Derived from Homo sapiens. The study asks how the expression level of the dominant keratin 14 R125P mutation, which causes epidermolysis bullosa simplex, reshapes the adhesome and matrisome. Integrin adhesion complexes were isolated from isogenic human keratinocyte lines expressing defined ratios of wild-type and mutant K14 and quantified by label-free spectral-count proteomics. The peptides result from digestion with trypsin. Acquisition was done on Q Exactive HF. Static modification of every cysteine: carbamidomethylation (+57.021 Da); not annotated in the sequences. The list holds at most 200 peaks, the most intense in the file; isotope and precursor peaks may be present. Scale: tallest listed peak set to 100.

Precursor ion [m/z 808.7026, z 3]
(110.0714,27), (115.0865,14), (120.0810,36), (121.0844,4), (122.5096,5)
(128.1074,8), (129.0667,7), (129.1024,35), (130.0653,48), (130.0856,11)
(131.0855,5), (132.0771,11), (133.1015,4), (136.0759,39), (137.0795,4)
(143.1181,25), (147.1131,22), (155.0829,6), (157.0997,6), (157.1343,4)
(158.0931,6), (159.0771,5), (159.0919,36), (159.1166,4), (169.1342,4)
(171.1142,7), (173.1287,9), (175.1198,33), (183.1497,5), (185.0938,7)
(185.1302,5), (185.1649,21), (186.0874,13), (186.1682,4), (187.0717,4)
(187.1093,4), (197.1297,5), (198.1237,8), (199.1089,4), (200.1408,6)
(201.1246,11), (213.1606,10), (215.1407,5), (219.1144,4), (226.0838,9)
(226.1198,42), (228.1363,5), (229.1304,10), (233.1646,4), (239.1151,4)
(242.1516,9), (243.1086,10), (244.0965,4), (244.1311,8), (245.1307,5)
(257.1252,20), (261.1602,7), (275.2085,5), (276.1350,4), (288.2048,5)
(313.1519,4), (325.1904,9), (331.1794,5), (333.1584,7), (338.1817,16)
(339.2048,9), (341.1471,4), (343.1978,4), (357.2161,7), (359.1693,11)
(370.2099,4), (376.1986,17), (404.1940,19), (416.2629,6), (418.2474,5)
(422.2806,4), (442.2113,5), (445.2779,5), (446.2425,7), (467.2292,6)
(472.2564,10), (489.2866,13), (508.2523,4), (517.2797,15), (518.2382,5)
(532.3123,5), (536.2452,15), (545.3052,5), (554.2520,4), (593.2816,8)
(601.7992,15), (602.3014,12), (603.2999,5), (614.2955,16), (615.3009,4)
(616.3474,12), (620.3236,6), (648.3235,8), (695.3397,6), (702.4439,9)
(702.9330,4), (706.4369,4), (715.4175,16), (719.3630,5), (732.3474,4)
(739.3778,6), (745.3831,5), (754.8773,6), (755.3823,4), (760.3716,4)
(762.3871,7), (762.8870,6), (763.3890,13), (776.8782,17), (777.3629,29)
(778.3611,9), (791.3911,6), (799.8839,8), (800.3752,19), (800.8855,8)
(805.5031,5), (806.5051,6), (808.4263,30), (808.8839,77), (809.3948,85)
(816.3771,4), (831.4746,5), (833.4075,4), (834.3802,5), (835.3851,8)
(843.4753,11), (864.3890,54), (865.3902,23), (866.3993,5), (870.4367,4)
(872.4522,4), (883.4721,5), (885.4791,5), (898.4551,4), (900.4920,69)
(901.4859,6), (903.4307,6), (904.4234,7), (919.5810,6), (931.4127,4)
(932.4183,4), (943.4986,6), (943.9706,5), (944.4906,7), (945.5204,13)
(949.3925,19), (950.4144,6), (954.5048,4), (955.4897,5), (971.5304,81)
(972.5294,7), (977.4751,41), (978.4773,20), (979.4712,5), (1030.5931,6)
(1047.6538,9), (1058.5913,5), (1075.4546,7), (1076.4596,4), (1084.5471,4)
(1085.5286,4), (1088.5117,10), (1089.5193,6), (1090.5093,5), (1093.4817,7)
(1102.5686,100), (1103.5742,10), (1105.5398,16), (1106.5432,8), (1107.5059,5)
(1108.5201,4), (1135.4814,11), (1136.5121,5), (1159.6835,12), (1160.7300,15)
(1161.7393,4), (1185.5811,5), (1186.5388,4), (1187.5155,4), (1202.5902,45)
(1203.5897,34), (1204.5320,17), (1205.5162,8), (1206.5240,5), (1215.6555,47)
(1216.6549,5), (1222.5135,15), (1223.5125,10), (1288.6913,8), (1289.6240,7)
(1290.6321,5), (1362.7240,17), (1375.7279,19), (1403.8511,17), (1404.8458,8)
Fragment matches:
175.1198: y1 +R
338.1817: y2 +Y
467.2292: y3 +E
614.2955: y4 +F
777.3629: y5 +Y
864.3890: y6 +S
977.4751: y7 +L
1105.5398: y8 +Q
1202.5902: y9 +P
601.7992: y9^2+
1289.6240: y10 +S
157.0997: b1 +(+43.01)-L
835.3851: b7
1135.4814: b9 +NW
1222.5135: b10 +S
158.0931: y1-NH3
1088.5117: y8-NH3
1185.5811: y9-NH3
593.2816: y9-NH3^2+
931.4127: b8-H2O
1204.5320: b10-H2O
1205.5162: b10-NH3
129.1024: a1
1107.5059: a9
313.1519: internal SPQ
339.2048: internal PQL
110.0714: Imm-H
120.0810: Imm-F
136.0759: Imm-Y
159.0919: Imm-W
121.0844: Imm-F 13C
137.0795: Imm-Y 13C
602.3014: y9^2+ 13C
615.3009: y4 13C
778.3611: y5 13C
865.3902: y6 13C
866.3993: y6 13C2
932.4183: b8-H2O 13C
978.4773: y7 13C
1089.5193: y8-NH3 13C
1106.5432: y8 13C
1203.5897: y9 13C
1206.5240: b10-NH3 13C
1223.5125: b10 13C
1290.6321: y10 13C
Best match: (+43.01)-LNEHPSNNWSPQLSYFEYR
ID confidence: leaning
Observed mass: 2423.086 Da